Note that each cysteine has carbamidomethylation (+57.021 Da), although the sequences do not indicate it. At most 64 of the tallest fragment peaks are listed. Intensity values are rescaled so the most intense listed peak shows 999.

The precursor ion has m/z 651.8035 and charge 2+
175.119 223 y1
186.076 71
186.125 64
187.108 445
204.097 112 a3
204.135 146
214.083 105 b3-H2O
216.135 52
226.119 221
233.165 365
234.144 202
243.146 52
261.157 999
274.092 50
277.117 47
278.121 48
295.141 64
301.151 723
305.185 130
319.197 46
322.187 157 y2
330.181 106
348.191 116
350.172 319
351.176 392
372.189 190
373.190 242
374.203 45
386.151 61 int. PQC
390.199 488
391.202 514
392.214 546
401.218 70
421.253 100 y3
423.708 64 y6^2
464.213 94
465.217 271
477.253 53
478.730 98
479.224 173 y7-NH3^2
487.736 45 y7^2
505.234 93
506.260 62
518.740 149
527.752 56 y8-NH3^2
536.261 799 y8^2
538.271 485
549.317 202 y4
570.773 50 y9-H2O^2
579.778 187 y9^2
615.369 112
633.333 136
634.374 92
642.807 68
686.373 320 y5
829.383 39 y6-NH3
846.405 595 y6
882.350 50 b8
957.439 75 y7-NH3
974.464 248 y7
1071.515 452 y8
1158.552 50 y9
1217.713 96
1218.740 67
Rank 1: GSSPQCHQVFR [99%]
Modified residues: only the fixed ones
Calculated monoisotopic mass: 1301.5935 Da
Precursor error: -0.8 ppm
Bond coverage: 9 of 10
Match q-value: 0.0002
Protein match: NAD(P)(+)--arginine ADP-ribosyltransferase (ART1, M3YG52)

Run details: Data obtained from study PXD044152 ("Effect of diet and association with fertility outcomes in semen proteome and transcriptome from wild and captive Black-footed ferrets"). Taxonomy: Mustela nigripes. Sample details: material: semen (pooled by diet group); method: C18 nanoLC 60 min, Orbitrap Exploris 480, data-dependent acquisition. Protease: trypsin.